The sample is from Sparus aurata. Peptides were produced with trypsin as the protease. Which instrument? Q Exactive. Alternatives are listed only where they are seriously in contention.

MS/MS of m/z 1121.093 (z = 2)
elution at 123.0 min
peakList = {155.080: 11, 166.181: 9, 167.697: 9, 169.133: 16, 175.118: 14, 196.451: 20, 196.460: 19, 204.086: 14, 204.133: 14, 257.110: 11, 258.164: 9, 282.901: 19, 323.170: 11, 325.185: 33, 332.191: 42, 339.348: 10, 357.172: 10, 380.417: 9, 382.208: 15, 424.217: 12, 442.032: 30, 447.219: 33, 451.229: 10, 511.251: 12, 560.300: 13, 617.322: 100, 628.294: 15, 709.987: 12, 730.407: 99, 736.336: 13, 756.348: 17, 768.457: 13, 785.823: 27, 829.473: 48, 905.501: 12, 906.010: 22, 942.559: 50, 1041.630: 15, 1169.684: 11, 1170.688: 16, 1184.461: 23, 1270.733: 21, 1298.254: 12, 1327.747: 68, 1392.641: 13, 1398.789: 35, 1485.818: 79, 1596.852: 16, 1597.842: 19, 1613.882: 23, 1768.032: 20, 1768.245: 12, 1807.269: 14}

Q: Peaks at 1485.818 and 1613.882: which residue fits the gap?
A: The residue matching the gap of 128.064 is glutamine (Q), residue mass 128.059.

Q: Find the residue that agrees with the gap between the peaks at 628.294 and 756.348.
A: The gap amounts to 128.054; the matching residue is glutamine (Q) at residue mass 128.059.

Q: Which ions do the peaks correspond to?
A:
y2 +GK 204.133
y4 +GA 332.191
y5 +D 447.219
y6 +L 560.300
y7 +G 617.322
y8 +L 730.407
y9 +V 829.473
y10 +L 942.559
y11 +V 1041.630
y12 +Q 1169.684
y13 +T 1270.733
y14 +G 1327.747
y15 +A 1398.789
y16 +S 1485.818
y17 +Q 1613.882
y19++ +PV 905.501
b7 628.294
b8 +Q 756.348
y17-NH3 1596.852
int GP 155.080
int PVQ 325.185
int LDGA 357.172
int GPVQ 382.208
y19++ isotope 906.010
y12 isotope 1170.688
y17-NH3 isotope 1597.842

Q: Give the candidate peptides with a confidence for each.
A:
#1 ASESGPVQSAGTQVLVLGLDGAGK: 0.99

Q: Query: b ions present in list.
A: b7 and b8.

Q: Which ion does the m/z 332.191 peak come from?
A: The identity of the m/z 332.191 peak is y4: the last 4 residues (GAGK), charge 1+.